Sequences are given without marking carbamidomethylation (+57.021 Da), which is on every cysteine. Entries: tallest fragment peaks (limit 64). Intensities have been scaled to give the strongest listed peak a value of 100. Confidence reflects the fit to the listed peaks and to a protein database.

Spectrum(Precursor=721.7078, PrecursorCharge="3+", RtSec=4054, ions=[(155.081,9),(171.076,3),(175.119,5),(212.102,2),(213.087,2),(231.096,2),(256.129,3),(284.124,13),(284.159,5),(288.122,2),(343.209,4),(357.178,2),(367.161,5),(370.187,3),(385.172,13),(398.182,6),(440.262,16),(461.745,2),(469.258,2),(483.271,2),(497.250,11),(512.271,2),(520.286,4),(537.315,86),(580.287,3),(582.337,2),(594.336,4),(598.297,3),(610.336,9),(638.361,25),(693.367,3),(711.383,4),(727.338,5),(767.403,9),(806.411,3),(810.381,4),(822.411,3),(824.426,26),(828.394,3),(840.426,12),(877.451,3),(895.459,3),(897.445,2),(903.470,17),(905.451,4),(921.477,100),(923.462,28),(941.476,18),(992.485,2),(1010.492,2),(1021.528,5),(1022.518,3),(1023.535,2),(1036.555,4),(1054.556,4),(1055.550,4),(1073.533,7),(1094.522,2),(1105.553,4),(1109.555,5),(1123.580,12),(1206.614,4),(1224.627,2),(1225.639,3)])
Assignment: LPGGWVTETLSTPGETPPPAR
Confidence in the match: confident
Formula: C97H151N25O31
Monoisotopic mass: 2162.1008 Da
Matched intensity: 84%
Bond coverage: 14 of 20
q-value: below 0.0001
Organism: Sordaria macrospora
Neutral mass: 2162.102 Da
Residues the ladder does not order: L1-V6, P19-A20
Labelled peaks: {"155.081": "PG internal", "175.119": "y1", "212.102": "PGG internal", "213.087": "TE-H2O internal", "231.096": "TE internal", "256.129": "TPG internal", "284.124": "PGE internal", "343.209": "y3", "385.172": "TPGE internal", "398.182": "PGGW internal", "440.262": "y4", "497.250": "PGGWV internal", "520.286": "y5-NH3", "537.315": "y5", "582.337": "a6", "598.297": "PGGWVT internal", "610.336": "b6", "638.361": "y6", "693.367": "b7-H2O", "711.383": "b7", "767.403": "y7", "806.411": "y8-H2O", "822.411": "b8-H2O", "824.426": "y8", "840.426": "b8", "903.470": "y9-H2O", "921.477": "y9", "923.462": "b9-H2O", "941.476": "b9", "1022.518": "y10", "1036.555": "b10-H2O", "1054.556": "b10", "1109.555": "y11", "1123.580": "b11-H2O", "1224.627": "b12-H2O", "1225.639": "b12-H2O+i"}

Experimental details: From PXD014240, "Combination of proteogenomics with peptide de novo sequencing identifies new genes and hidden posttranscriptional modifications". Organism of origin: Sordaria macrospora. Proteolysis was carried out with trypsin.